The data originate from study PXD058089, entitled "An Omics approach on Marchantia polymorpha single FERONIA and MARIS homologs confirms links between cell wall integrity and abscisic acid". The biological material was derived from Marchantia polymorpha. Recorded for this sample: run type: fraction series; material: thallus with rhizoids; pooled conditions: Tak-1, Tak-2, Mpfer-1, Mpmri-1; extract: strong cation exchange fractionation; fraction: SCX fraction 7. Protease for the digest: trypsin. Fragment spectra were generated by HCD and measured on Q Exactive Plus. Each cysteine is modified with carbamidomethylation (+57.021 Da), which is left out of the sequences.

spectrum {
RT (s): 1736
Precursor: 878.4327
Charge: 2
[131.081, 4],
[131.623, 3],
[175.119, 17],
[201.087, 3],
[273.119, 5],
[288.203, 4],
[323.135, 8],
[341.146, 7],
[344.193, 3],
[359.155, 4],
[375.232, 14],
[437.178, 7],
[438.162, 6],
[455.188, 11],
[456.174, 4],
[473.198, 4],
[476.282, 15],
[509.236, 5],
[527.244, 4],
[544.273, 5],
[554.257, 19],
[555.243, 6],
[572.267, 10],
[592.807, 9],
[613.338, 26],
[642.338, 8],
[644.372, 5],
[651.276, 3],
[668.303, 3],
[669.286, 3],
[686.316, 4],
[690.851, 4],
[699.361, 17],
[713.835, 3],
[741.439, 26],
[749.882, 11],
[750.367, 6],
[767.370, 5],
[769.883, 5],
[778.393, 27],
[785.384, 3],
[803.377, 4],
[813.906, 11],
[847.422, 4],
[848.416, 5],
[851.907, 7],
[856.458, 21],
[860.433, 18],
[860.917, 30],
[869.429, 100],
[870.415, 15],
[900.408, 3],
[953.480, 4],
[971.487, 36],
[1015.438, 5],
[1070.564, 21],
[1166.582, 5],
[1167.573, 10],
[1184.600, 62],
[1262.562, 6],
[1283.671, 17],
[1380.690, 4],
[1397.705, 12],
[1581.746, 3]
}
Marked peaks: {"175.119": "y1 +R", "288.203": "y2 +L", "375.232": "y3 +S", "476.282": "y4 +T", "613.338": "y5 +H", "741.439": "y6 +K", "856.458": "y7 +D", "971.487": "y8 +D", "1070.564": "y9 +V", "1184.600": "y10 +N", "592.807": "y10^2+", "1283.671": "y11 +V", "642.338": "y11^2+", "1397.705": "y12 +N", "699.361": "y12^2+", "749.882": "y13^2+ +T", "778.393": "y14^2+ +G", "813.906": "y15^2+ +A", "201.087": "b2 +EA", "359.155": "b4 +GT", "473.198": "b5 +N", "572.267": "b6 +V", "686.316": "b7 +N", "785.384": "b8 +V", "900.408": "b9 +D", "1015.438": "b10 +D", "1581.746": "b15", "953.480": "y8-H2O", "1166.582": "y10-H2O", "1167.573": "y10-NH3", "1380.690": "y12-NH3", "690.851": "y12-NH3^2+", "769.883": "y14-NH3^2+", "341.146": "b4-H2O", "455.188": "b5-H2O", "456.174": "b5-NH3", "554.257": "b6-H2O", "555.243": "b6-NH3", "668.303": "b7-H2O", "669.286": "b7-NH3", "767.370": "b8-H2O", "1262.562": "b12-H2O", "544.273": "a6", "869.429": "prec-H2O^2+", "273.119": "int GTN"}
Potential peptides:
#1 EAGTNVNVDDKHTSLR | very strong
Mods: none | Calculated mass: 1754.8547 Da | Error: -2.2 ppm | Matched intensity: 81% | From protein: NADP-dependent oxidoreductase domain-containing protein (AXG93_829s1090, A0A176W212) | Residues: 49-64 | Measured neutral mass: 1754.851 Da